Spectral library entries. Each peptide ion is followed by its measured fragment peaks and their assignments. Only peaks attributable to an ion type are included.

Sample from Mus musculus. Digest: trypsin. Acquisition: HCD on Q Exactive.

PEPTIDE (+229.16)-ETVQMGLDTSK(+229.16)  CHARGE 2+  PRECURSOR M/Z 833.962
230.17 100 tag ion
331.22 19 a1+
359.21 32 b1+
376.28 35 y1+
432.27 7 a2+
442.25 8 b2-H2O+
460.26 40 b2+
463.31 14 y2+
531.33 10 a3+
541.32 4 b3-H2O+
559.33 22 b3+
564.36 41 y3+
659.39 3 a4+
669.38 3 b4-H2O+
679.38 9 y4+
687.39 33 b4+
818.43 8 b5+
825.45 4 parent-NH3++
825.95 7 parent-NH3++ isotope
849.48 18 y6+
875.45 8 b6+
980.53 10 y7+
1091.56 3 y8-NH3+
1103.56 11 b8+
1108.58 3 y8+
Posterior probability: 99%

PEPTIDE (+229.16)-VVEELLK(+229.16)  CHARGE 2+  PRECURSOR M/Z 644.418
102.06 2 imm E
229.12 2 int VE
230.17 100 tag ion
301.24 30 a1+
329.24 40 b1+
358.16 2 int VEE
376.28 39 y1+
400.31 4 a2+
428.31 13 b2+
489.36 17 y2+
529.36 3 a3+
557.35 15 b3+
602.44 14 y3+
635.41 2 parent-H2O++
686.39 26 b4+
713.48 2 y4-H2O+
731.49 9 y4+
771.48 3 a5+
799.48 17 b5+
842.52 2 y5-H2O+
860.53 10 y5+
912.56 9 b6+
959.60 16 y6+
Posterior probability: 99%

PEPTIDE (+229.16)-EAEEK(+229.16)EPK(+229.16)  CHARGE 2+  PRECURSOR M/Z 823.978
230.17 72 tag ion
331.22 15 a1+
359.21 18 b1+
376.27 7 y1+
430.25 4 b2+
473.33 100 y2+
480.32 6 y4++
559.29 23 b3+
644.87 22 y7++
688.33 12 b4+
814.98 7 parent-H2O++
959.62 7 y4+
1088.67 4 y5+
1174.63 21 b6+
Posterior probability: 90%

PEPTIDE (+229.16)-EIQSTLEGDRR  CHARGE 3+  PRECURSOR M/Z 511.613
101.07 8 imm Q
102.06 9 imm E
112.09 16 imm R-NH3
157.11 6 y1-H2O+
158.09 10 y1-NH3+
166.11 100 y2++
175.12 64 y1+
230.17 36 tag ion
252.14 10 y4++
313.21 7 y2-H2O+
314.19 14 y2-NH3+
331.22 28 y2+
359.21 40 b1+
373.20 9 y6++
444.30 10 a2+
458.20 6 int EGDR
472.30 32 b2+
486.24 5 y4-NH3+
600.36 21 b3+
615.28 5 y5-NH3+
659.39 5 a4+
669.38 11 b4-H2O+
687.39 13 b4+
770.42 8 b5-H2O+
788.44 7 b5+
Posterior probability: 99%

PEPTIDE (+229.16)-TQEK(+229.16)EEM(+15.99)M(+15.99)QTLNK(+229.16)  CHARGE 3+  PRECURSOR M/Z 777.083
230.17 100 tag ion
331.22 15 b1+
376.28 29 y1+
459.27 6 b2+
473.29 13 b4++
490.32 34 y2+
537.81 21 b5++
602.33 29 b6++
603.40 27 y3+
704.45 22 y4+
745.39 4 int EK(+229.16)EE
755.75 14 parent-CH4SO+++
815.48 4 y5-NH3+
832.51 3 y5+
915.55 12 y6-CH4SO+
Posterior probability: 99%

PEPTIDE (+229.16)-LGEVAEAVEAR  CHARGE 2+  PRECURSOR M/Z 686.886
102.06 9 imm E
112.09 9 imm R-NH3
143.12 4 int VA-CO
157.11 3 y1-H2O+
158.09 26 y1-NH3+
171.11 5 int VA
173.09 3 int AE-CO
175.12 54 y1+
183.08 3 int AE-H2O
187.07 3 int GE
201.09 13 int AE
229.12 6 int EV
229.13 13 y2-NH3+
230.17 100 tag ion
246.16 98 y2+
272.12 4 int AEA
300.16 6 int EVA
315.26 27 a1+
343.25 22 b1+
358.17 3 y3-NH3+
371.19 3 int VAEA
400.28 11 b2+
501.32 13 a3+
529.32 43 b3+
545.30 26 y5+
600.39 7 a4+
628.39 29 b4+
674.35 4 y6+
699.42 25 b5+
745.38 8 y7+
800.47 6 a6+
828.47 35 b6+
844.45 13 y8+
871.51 3 a7+
899.51 37 b7+
973.50 3 y9+
998.57 12 b8+
1030.52 19 y10+
1127.61 10 b9+
Posterior probability: 99%